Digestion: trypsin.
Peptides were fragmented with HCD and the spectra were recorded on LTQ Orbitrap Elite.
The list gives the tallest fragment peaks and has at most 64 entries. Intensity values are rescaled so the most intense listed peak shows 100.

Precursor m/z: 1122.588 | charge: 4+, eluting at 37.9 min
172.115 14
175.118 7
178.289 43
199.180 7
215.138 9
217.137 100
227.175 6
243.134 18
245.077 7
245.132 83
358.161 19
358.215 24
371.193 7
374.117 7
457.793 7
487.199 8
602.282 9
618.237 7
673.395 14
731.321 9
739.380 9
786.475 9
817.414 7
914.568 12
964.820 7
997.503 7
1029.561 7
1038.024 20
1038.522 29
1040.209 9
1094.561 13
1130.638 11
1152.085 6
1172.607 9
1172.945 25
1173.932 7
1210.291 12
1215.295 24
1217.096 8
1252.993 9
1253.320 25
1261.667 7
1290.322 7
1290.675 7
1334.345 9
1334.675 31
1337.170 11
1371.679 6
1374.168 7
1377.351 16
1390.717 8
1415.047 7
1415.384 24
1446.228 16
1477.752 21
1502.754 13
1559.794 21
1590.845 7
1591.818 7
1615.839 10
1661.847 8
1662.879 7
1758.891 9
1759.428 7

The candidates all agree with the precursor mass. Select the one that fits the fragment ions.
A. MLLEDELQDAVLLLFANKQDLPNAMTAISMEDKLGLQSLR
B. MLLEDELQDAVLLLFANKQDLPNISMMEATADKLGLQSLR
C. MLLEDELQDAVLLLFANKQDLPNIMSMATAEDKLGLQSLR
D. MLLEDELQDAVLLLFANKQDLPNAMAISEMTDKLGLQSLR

MLLEDELQDAVLLLFANKQDLPNAMAISEMTDKLGLQSLR, option D. b and y ions with a match: 23 for A, 23 for B, 23 for C and 28 for D.

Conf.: 0.99
Marked peaks: y1 at 175.118, a2 at 217.137, b2 at 245.132, b3 at 358.215, internal EDE at 374.117, y8^2+ at 457.793, internal LEDE at 487.199, b5 at 602.282, y6 at 673.395, b6 at 731.321, y13^2+ at 739.380, y7 at 786.475, y8 at 914.568, y19^2+ at 1038.024, y19^2+ isotope at 1038.522, y20^2+ at 1094.561, y10 at 1130.638, y21^2+ at 1152.085, y32^3+ at 1172.607, y32^3+ isotope at 1172.945, y33^3+ at 1215.295, y34^3+ at 1252.993, y34^3+ isotope at 1253.320, y11 at 1261.667, y36^3+ at 1334.345, y36^3+ isotope at 1334.675, y24^2+ at 1337.170, b37^3+ at 1371.679, y37^3+ at 1377.351, y12 at 1390.717, y38^3+ at 1415.047, y38^3+ isotope at 1415.384, y26^2+ at 1446.228, y13 at 1477.752, y27^2+ at 1502.754, y14 at 1590.845, y29^2+ at 1615.839, y15 at 1661.847